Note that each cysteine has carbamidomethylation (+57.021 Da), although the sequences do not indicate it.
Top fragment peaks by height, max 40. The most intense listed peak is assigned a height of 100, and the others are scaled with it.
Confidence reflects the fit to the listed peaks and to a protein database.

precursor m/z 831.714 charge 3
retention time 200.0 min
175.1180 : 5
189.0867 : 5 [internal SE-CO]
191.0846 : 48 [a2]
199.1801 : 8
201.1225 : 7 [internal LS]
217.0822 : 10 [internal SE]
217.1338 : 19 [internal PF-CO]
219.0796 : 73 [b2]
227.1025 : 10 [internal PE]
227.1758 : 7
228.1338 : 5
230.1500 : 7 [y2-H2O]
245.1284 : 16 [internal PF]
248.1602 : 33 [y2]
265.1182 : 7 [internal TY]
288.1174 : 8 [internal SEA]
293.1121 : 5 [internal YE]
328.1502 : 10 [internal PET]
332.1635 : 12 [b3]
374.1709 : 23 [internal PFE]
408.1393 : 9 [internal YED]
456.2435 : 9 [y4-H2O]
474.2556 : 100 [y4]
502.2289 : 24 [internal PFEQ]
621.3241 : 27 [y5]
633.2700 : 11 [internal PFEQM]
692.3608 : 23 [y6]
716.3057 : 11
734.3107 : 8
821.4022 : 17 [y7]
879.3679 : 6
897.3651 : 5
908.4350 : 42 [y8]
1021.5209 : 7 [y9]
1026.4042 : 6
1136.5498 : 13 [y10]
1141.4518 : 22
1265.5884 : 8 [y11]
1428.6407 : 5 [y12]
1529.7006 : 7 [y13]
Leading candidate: SMIPFEQMTYEDLSEAFPETK (confidence 99%)
Modified residues: none; Calculated monoisotopic mass: 2492.1127 Da; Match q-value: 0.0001; Observed mass: 2492.120 Da; Order taken from the database: S1-M2, P4-M8, P18-E19, T20-K21

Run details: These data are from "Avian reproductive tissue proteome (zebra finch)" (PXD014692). Taxon: Taeniopygia guttata. Sample details: run type: fraction series; extract: RIPA buffer protein extract, SDS-PAGE in-gel tryptic digest. Digestion of the proteins employed trypsin. Recorded with HCD fragmentation (instrument: Q Exactive).